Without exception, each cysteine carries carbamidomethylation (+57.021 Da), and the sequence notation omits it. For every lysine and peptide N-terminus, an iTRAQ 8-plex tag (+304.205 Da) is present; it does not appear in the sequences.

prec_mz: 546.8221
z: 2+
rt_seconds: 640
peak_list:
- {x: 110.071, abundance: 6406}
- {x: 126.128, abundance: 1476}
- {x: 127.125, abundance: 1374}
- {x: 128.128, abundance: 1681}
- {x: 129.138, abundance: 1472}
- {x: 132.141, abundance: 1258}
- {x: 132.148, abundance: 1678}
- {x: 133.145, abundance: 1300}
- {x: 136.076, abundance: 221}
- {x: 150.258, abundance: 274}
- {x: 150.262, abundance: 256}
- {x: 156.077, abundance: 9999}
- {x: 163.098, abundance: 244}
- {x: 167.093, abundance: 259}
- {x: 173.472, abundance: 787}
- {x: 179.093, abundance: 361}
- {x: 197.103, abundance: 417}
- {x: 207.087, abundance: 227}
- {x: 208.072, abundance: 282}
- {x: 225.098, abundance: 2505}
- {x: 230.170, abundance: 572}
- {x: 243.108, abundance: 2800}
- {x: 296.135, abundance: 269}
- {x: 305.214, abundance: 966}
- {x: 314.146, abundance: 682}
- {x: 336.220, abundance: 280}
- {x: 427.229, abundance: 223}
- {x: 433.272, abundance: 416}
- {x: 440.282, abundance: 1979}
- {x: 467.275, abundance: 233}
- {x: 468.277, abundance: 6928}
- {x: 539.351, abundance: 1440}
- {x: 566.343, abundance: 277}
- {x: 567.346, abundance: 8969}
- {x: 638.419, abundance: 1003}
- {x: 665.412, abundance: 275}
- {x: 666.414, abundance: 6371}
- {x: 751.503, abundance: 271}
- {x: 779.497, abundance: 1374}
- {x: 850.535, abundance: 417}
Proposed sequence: YVVLASH (99%)
Modified residues: only the fixed ones
Chemical formula: C44[13C]7H81N12[15N]O13
Calculated mass: 1091.6282 Da
Error: +1.3 ppm
Bond coverage: 6 of 6
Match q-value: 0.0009
Protein: Phosphoglycerate kinase (PGK1, P00560)
Residues: 57-63
Protein's organism: Saccharomyces cerevisiae
Observed mass: 1091.630 Da
Termini: one end was not made by the enzyme
Assignments: 110.071 -> immonium H, 136.076 -> immonium Y, 156.077 -> y1, 225.098 -> y2-H2O, 243.108 -> y2, 296.135 -> y3-H2O, 305.214 -> whole tag, 314.146 -> y3, 427.229 -> y4, 440.282 -> a1, 468.277 -> b1, 539.351 -> a2, 567.346 -> b2, 638.419 -> a3, 666.414 -> b3, 751.503 -> a4, 779.497 -> b4, 850.535 -> b5

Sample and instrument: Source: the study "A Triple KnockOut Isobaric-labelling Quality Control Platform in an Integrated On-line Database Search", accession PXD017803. The origin of the sample is Saccharomyces cerevisiae. The peptides come from proteins digested with trypsin. Fragmentation by HCD.